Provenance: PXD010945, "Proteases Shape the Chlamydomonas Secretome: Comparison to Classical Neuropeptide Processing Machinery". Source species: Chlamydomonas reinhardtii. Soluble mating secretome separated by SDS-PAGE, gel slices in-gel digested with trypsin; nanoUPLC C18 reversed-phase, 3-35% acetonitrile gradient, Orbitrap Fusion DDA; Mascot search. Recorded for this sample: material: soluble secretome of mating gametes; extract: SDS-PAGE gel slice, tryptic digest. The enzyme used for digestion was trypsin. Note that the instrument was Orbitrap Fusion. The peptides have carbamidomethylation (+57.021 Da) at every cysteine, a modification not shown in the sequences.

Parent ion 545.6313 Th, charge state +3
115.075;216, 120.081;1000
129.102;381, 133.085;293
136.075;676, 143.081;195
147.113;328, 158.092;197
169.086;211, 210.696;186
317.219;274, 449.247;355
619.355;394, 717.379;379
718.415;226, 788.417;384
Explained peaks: 147.113 y1; 317.219 y3; 717.379 y7; 788.417 y8; 449.247 b4; 619.355 b6; 718.415 b7; 129.102 y1-H2O
Best candidate: TPLHVAVEAGDVEAVK (prob. 0.90)
Formula: C72H119N19O24
Calculated mass: 1633.8675 Da
Precursor error: +2.8 ppm
Intensity explained: 48%
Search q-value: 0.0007
Protein match: Uncharacterized protein (CHLRE_05g248100v5, A0A2K3DS08)
Location: 255-270
Protein's organism: Chlamydomonas reinhardtii
Measured neutral mass: 1633.872 Da
Residues whose order the peaks leave open: T1-H4, V5-A6, G10-E13, A14-V15